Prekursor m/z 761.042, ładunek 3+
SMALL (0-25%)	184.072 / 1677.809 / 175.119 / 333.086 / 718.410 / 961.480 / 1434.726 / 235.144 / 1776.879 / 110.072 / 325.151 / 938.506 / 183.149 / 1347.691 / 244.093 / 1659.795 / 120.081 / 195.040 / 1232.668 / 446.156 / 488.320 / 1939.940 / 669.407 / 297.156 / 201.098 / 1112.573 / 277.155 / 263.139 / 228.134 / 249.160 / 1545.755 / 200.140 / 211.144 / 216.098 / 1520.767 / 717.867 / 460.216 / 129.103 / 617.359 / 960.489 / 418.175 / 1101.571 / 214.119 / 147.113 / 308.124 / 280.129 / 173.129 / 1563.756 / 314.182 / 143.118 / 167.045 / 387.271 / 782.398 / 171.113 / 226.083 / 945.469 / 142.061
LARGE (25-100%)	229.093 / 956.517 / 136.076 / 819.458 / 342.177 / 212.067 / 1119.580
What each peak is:
| m/z | ion |
|---|---|
| 110.072 | H immonium |
| 136.076 | Y immonium |
| 175.119 | y1 |
| 200.140 | int NI-CO |
| 201.098 | a2 |
| 212.067 | b2-NH3 |
| 214.119 | int VN |
| 216.098 | int NE-CO |
| 226.083 | int NE-H2O |
| 228.134 | int NI |
| 229.093 | b2 |
| 235.144 | int YV-CO |
| 244.093 | int NE |
| 249.160 | int IY-CO |
| 263.139 | int YV |
| 277.155 | int IY |
| 314.182 | a3 |
| 325.151 | b3-NH3 |
| 342.177 | b3 |
| 387.271 | y3 |
| 488.320 | y4 |
| 617.359 | y5 |
| 717.867 | y12 2+ |
| 718.410 | y6 |
| 819.458 | y7 |
| 938.506 | y8-H2O |
| 956.517 | y8 |
| 1101.571 | y9-H2O |
| 1119.580 | y9 |
| 1232.668 | y10 |
| 1347.691 | y11 |
| 1434.726 | y12 |
| 1545.755 | y13-H2O |
| 1563.756 | y13 |
| 1659.795 | y14-H2O |
| 1677.809 | y14 |
| 1776.879 | y15 |
| 1939.940 | y16 |
Suggested sequence: NNIYVNESDLYHTTETLVR
Certainty: 99%
Chemical formula: C99H153N27O35
Calculated mass: 2280.1022 Da
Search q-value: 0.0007
Order not fixed by the main ion series: L17-V18

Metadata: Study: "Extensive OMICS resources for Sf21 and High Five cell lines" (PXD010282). The study's record names Spodoptera frugiperda and Trichoplusia ni. Recorded for this sample: strain: Sf21; material: cells; extract: tryptic peptides, high pH reversed-phase prefractionated; method: MaxQuant Andromeda peak list, HCD FTMS. Protease: trypsin. Where isotope peaks gave a fragment's charge, it was converted to its singly charged m/z.